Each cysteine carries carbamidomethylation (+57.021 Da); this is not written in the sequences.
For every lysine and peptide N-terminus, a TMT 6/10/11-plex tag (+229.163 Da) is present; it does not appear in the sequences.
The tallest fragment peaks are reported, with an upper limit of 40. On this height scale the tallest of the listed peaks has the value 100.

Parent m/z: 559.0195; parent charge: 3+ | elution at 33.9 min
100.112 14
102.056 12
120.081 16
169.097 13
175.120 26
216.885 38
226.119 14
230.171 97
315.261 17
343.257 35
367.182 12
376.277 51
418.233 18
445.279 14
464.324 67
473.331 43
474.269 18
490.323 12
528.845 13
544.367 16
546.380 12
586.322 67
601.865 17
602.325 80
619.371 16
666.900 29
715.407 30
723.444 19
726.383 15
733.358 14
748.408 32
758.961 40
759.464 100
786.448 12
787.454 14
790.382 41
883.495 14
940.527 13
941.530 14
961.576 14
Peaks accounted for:
m/z 376.277: y1
m/z 473.331: y2
m/z 464.324: y4(2+)
m/z 528.845: y5(2+)
m/z 666.900: y7(2+)
m/z 343.257: b1
m/z 490.323: b2
m/z 619.371: b3
m/z 748.408: b4
m/z 601.865: b6(2+)
m/z 315.261: a1
m/z 102.056: E immonium
m/z 120.081: F immonium
m/z 230.171: intact tag
Best match: LFEEPKPK - 99%
Formula: C71[13C]12H134N13[15N]3O19; Theoretical neutral mass: 1674.0325 Da; Mass error: +2.5 ppm; Neutral mass: 1674.037 Da

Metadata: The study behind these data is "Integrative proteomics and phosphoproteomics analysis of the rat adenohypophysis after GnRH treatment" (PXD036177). The sample derives from Rattus norvegicus. Sample details: material: adenohypophysis; multiplexed conditions: negative control and GnRH (gonadorelin) treated. The proteins had been digested by trypsin. Fragmentation by HCD; spectra measured on Q Exactive HF.